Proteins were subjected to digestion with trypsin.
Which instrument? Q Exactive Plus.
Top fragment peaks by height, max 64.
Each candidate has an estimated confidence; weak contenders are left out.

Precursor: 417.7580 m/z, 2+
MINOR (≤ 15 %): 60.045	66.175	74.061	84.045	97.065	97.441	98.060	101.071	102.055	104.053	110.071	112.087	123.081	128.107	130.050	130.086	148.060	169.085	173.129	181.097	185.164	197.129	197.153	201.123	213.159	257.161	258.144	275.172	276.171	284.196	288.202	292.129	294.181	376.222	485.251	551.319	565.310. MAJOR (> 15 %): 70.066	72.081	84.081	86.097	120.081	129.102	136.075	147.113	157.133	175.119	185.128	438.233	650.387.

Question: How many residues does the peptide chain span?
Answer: 7 residues long.

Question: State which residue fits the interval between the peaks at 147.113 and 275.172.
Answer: With a residue mass of 128.059, glutamine (Q) matches the gap of 128.059.

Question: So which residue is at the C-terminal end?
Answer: That is lysine (K).

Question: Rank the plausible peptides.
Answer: AIVLYQK
How sure: 0.99

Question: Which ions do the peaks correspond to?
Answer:
ion	m/z
y1 +K	147.113
y2 +Q	275.172
y3 +Y	438.233
y4 +L	551.319
y5 +V	650.387
b2 +AI	185.128
b3 +V	284.196
y1-18	129.102
y1-17	130.086
y2-18	257.161
y2-17	258.144
a2	157.133
int IV-28	185.164
int IV	213.159
int YQ	292.129
int VLY	376.222
immonium V	72.081
immonium Q-17	84.045
immonium K-17	84.081
immonium L/I	86.097
immonium Q	101.071
immonium Y	136.075

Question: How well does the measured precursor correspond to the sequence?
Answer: Theory gives m/z 417.7578; the error is then +0.4 ppm.